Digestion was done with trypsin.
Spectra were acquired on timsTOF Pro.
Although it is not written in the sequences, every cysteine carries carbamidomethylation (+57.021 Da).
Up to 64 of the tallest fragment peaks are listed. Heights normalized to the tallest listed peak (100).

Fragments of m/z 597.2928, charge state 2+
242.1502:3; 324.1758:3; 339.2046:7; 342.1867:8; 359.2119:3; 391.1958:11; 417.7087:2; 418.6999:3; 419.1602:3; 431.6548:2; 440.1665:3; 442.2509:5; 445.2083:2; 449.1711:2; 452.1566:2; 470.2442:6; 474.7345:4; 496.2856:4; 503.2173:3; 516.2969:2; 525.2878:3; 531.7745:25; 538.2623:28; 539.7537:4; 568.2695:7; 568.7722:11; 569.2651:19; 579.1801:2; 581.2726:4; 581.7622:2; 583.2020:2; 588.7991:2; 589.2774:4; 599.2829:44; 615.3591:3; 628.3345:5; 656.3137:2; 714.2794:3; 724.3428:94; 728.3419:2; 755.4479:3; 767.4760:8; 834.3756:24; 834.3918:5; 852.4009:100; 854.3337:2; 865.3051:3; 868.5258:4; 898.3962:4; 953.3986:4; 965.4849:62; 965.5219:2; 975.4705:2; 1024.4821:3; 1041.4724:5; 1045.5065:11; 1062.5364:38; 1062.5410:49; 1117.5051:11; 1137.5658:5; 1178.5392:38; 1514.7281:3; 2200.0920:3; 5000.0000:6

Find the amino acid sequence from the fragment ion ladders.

The precursor appears at m/z 597.2928 with charge 2+; its neutral mass is 1192.571 Da.

y ladder as read from the C-terminus, with water plus a proton (19.018) as the base:
y(n) 391.1958: +372.1780 = tentatively W + W
y(n) 538.2623: +147.0665 = F
y(n) 724.3428: +186.0805 = W
y(n) 852.4009: +128.0581 = Q
y(n) 965.4849: +113.0840 = L/I
y(n) 1062.5364: +97.0515 = P
Last y -> MH+ (whole peptide): 131.04 = M

In the b series, reading runs from the N-terminus and begins at a proton (1.007):
b(n) 342.1867: +341.1794 = a gap of unknown composition
b(n) 470.2442: +128.0575 = Q

What the steps support is MPLQWF<gap 372.1780>; they leave the rest open. L stands for leucine or isoleucine, which have the same mass.

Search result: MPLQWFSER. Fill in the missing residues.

372.1780: SER, 372.176 by calculation
Its calculated mass is 1192.570 Da, and the precursor gives 1192.571.

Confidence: very high, 99%
Annotation: 242.1502 (internal LQ) | 324.1758 (b3-H2O) | 339.2046 (internal PLQ) | 342.1867 (b3) | 391.1958 (y3) | 442.2509 (a4) | 470.2442 (b4) | 474.7345 (y7-NH3^2) | 531.7745 (y8^2) | 538.2623 (y4) | 724.3428 (y5) | 834.3918 (y6-H2O) | 852.4009 (y6) | 965.4849 (y7) | 1045.5065 (y8-NH3) | 1062.5364 (y8)